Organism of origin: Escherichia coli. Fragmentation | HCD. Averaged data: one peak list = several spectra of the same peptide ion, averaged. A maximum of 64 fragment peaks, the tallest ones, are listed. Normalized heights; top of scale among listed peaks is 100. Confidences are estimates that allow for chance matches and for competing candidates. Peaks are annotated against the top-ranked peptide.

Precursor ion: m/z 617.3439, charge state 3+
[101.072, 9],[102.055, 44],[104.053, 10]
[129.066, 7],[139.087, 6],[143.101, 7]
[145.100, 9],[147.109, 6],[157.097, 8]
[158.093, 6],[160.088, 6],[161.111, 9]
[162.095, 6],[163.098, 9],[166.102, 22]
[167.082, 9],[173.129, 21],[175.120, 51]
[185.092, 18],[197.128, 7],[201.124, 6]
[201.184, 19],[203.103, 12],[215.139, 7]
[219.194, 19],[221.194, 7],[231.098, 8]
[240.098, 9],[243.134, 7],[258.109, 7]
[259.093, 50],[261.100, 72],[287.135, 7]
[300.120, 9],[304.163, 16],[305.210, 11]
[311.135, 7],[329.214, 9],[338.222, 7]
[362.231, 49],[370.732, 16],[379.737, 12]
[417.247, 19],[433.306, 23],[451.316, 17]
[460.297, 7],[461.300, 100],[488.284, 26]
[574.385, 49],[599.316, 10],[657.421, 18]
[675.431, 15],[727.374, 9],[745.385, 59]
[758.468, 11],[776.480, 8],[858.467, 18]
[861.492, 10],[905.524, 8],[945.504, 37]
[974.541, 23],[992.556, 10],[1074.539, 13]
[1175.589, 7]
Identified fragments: 175.120 [y1 +R]; 304.163 [y2 +E]; 417.247 [y3 +I]; 488.284 [y4 +A]; 745.385 [y6 +EQ]; 858.467 [y7 +I]; 945.504 [y8 +S]; 1074.539 [y9 +E]; 1175.589 [y10 +T]; 362.231 [b1 +[iTRAQ8plex]-G]; 461.300 [b2 +V]; 574.385 [b3 +L]; 675.431 [b4 +T]; 776.480 [b5 +T]; 905.524 [b6 +E]; 992.556 [b7 +S]; 158.093 [y1-NH3]; 287.135 [y2-NH3]; 599.316 [y5-NH3]; 727.374 [y6-H2O]; 657.421 [b4-H2O]; 758.468 [b5-H2O]; 974.541 [b7-H2O]; 433.306 [a2]; 173.129 [int. SI-CO]; 185.092 [int. TT-H2O]; 197.128 [int. LT-H2O]; 201.124 [int. SI]; 203.103 [int. TT]; 215.139 [int. LT]; 231.098 [int. TE]; 240.098 [int. EQ-H2O]; 243.134 [int. IE]; 258.109 [int. EQ]; 101.072 [immonium Q]; 102.055 [immonium E]; 305.210 [intact tag]
Match: [iTRAQ8plex]-GVLTTESIEQAIER (0.99)
PTMs: an iTRAQ 8-plex tag on the N-terminus
Formula: C72[13C]7H136N21[15N]O28
Explained intensity: 67%
Protein: 6,7-dimethyl-8-ribityllumazine synthase (ribE, P61714)
Organism: Escherichia coli
Stretches of unproven order: E9-Q10